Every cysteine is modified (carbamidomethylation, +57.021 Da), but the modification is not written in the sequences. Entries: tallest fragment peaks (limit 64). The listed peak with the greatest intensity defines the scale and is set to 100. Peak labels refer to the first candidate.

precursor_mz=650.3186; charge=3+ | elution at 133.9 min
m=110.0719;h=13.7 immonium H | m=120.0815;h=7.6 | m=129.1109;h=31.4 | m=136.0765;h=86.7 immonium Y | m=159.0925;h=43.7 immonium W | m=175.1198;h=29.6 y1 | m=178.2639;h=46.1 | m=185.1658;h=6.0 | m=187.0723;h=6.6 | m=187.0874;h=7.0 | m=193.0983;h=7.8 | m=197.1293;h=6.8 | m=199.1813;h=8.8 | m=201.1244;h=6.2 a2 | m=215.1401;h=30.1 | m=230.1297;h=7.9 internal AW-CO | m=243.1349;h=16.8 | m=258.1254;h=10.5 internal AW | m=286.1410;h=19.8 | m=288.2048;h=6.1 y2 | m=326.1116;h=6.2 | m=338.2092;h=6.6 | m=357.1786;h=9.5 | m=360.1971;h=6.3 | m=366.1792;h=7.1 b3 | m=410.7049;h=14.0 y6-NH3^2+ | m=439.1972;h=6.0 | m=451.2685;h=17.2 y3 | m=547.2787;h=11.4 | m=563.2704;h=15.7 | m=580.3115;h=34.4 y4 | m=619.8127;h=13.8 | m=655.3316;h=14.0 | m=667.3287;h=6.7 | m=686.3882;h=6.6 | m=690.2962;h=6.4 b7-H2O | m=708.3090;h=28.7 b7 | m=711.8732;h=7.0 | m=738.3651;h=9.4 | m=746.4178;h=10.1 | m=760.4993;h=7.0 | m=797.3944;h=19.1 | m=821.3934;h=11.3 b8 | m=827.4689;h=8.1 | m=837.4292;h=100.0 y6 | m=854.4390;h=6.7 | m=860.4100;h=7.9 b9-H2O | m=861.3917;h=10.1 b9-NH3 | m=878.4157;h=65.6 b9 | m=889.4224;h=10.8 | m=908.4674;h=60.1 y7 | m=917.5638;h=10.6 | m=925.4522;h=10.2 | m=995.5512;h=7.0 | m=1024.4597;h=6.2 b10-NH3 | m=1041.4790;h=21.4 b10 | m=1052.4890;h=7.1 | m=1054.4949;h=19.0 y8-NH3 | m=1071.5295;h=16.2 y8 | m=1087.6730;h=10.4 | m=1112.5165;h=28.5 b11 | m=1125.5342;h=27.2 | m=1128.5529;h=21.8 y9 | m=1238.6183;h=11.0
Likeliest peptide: EVHGNGNLGYAWAEYLR
Reliability: very high
Chemical formula: C88H125N25O26
Calculated monoisotopic mass: 1947.9228 Da
Precursor error: +5.7 ppm
Explained intensity: 60%
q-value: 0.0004
Observed mass: 1947.934 Da
Stretches of unproven order: E1-H3, G4-N7, W12-A13
Another precursor seems to contribute: ELLGDLALAEQGHEDIAR (3+), giving b2 243.1349, y7 797.3944, y8 925.4522, y10 1125.5342, y11 1238.6183

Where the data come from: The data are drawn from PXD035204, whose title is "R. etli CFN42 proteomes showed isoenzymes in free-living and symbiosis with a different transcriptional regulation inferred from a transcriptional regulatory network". This sample is of Rhizobium etli CFN 42 origin. Experimental condition: strain: CFN42; material: bacteroids from root nodules; setting: symbiosis with Phaseolus vulgaris; time: 18 days post-inoculation. Cleavage enzyme: trypsin. The instrument in this experiment was LTQ; ions were fragmented by HCD.